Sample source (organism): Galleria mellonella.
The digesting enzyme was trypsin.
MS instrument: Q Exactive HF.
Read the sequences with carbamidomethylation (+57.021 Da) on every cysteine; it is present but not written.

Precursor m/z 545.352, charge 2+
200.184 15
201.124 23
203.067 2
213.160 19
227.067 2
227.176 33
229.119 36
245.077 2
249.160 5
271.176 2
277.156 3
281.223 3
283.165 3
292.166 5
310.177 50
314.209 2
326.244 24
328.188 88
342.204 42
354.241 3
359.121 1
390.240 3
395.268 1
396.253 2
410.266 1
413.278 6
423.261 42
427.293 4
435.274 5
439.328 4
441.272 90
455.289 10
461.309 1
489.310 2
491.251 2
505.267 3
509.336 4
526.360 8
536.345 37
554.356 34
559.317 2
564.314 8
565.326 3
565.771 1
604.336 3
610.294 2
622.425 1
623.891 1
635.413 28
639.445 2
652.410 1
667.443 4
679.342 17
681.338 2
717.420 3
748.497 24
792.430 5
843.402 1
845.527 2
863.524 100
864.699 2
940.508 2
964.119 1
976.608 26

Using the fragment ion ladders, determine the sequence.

The precursor has m/z 545.352 and charge 2+, which gives a neutral mass of 1088.689 Da.

y ladder (C-terminus first), start = water + proton (19.018):
y2 310.177: +291.159 = possibly K + Y (order not shown)
y3 423.261: +113.084 = L/I
y4 536.345: +113.084 = L/I
y5 635.413: +99.068 = V
y6 748.497: +113.084 = L/I
y7 863.524: +115.027 = D
y8 976.608: +113.084 = L/I
Intact peptide (MH+) less the final y ion: 113.09 = L/I

b series | from N-terminus | start H+ (1.007):
b2 227.176: +226.169 = a gap consistent with L/I + L/I
b3 342.204: +115.028 = D
b4 455.289: +113.085 = L/I
b5 554.356: +99.067 = V
b6 667.443: +113.087 = L/I
MH+ minus water minus the last b ion: 404.24 = an unread stretch

Reading, N- to C-terminus: LLDLVLL[291.159 Da] (unresolved stretches are given as masses). L = Leu or Ile.

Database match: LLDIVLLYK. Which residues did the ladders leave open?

Gap 291.159 -> YK (291.158)
Peptide mass: 1088.685 Da (calculated).

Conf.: almost certain
Labelled peaks: 863.524: y7, 441.272: int. LDIV, 328.188: int. DIV, 310.177: y2, 342.204: b3, 423.261: y3, 536.345: y4, 229.119: int. LD, 554.356: b5, 227.176: b2, 635.413: y5, 976.608: y8, 748.497: y6, 326.244: int. IVL, 201.124: int. LD-28, 213.160: int. IV, 455.289: b4, 526.360: a5, 292.166: y2-18, 249.160: int. LY-28, 427.293: a4, 667.443: b6, 439.328: int. IVLL, 277.156: int. LY, 390.240: int. LLY, 489.310: int. VLLY, 314.209: a3, 639.445: a6
Further peaks fit a co-eluting peptide: EKHPSVLSDQDFIDEFLR (4+, m/z 544.53): 435.274: y3, 564.314: y4, 679.342: y5, 792.430: y6